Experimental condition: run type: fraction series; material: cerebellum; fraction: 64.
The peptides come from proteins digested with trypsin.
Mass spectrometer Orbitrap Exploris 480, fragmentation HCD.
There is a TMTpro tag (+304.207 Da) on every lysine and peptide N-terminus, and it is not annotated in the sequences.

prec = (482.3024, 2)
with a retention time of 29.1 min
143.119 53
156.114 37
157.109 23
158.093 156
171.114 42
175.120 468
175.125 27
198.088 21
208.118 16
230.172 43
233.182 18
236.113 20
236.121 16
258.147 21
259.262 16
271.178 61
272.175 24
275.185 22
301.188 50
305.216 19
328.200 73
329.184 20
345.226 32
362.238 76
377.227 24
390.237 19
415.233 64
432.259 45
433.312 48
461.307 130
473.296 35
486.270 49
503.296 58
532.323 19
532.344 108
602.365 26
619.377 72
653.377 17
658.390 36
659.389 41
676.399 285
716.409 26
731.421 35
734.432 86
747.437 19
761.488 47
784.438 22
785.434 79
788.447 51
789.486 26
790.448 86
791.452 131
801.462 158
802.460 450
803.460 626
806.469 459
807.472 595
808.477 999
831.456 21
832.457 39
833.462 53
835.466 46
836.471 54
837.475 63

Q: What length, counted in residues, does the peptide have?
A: 7 amino acid residues.

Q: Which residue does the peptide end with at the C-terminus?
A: R, arginine.

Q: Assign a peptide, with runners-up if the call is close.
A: GVASGLR
Match confidence: 0.99

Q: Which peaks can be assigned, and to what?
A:
- 157.109: y1-H2O
- 158.093: y1-NH3
- 175.120: y1
- 208.118: y4-NH3 2+
- 258.147: int(VAS)
- 271.178: y2-NH3
- 305.216: cleaved tag
- 328.200: y3-NH3
- 329.184: int(ASGL)
- 345.226: y3
- 362.238: b1
- 415.233: y4-NH3
- 432.259: y4
- 433.312: a2
- 461.307: b2
- 473.296: precursor-H2O 2+
- 486.270: y5-NH3
- 503.296: y5
- 532.344: b3
- 602.365: y6
- 619.377: b4
- 658.390: b5-H2O
- 676.399: b5
- 761.488: a6
- 789.486: b6

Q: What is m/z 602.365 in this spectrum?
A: Ion: y6. m/z: 602.365. Corresponds to the last 6 residues (VASGLR), charge 1+.

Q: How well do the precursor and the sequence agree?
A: m/z (calc) = 482.2990; error = +7.1 ppm.